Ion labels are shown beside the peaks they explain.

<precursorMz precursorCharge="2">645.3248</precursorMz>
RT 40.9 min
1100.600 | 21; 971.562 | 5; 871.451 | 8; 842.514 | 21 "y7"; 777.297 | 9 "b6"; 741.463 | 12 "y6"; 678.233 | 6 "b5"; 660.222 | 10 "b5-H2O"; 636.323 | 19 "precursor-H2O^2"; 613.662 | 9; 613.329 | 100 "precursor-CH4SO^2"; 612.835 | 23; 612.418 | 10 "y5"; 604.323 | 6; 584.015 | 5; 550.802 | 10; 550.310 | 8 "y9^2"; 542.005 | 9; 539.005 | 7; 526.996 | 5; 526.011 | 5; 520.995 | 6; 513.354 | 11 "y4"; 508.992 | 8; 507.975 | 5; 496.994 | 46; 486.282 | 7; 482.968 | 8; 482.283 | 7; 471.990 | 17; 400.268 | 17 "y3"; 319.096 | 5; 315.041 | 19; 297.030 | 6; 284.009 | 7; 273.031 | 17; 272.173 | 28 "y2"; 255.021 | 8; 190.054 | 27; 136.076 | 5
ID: [Carbamyl]-M[Oxidation]EQTEVLKPR
Estimated confidence: probable
Alternatives: nothing close
Formula: C53H92N16O19S; Precursor mass error: -7.4 ppm; Backbone bonds with an ion: 7 of 9; Taxon: Homo sapiens; Measured neutral mass: 1288.635 Da; Order not shown by the fragments: E2-Q3, P9-R10

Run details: This sample is of Homo sapiens origin. The sample was digested using trypsin. Fragmented using HCD.